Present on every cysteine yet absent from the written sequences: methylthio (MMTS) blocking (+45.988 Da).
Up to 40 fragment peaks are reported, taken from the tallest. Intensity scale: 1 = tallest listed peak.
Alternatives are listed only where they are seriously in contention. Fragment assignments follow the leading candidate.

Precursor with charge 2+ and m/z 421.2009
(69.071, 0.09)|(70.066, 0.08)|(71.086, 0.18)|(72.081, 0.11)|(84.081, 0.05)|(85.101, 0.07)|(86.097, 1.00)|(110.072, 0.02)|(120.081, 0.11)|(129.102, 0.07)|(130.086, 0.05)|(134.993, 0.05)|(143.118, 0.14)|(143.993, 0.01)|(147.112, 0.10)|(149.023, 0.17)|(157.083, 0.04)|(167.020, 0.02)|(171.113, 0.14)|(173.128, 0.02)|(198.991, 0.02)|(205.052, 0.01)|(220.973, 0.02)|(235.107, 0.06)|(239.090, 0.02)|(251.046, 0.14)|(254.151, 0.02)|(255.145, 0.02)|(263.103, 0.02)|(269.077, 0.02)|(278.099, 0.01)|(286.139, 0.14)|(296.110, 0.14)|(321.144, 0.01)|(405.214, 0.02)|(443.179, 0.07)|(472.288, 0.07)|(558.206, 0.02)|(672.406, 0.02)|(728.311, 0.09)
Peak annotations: 147.112: y1 +K | 296.110: y2 +C | 443.179: y3 +F | 558.206: y4 +D | 728.311: y6 +GL | 171.113: b2 +IG | 129.102: y1-H2O | 130.086: y1-NH3 | 278.099: y2-H2O | 143.118: a2 | 235.107: int(DF-CO) | 263.103: int(DF) | 286.139: int(GLD) | 84.081: imm. K-NH3 | 86.097: imm. L/I | 120.081: imm. F
Likeliest peptide: IGLDFCK (confidence 99%)
Modifications: only the fixed ones; Matched intensity: 64%; Backbone bonds with an ion: 6 of 6

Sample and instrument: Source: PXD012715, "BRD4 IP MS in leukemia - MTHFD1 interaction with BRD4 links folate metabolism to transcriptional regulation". Sample source (organism): Homo sapiens. Experimental condition: strain: MV4-11; material: nuclear extract of leukemia cells; treatment: anti-BRD4 pull-down; extract: BRD4 immunopurification, on-bead digest. Cleavage enzyme: trypsin. The fragmentation method was HCD, and the measurements were made on Q Exactive.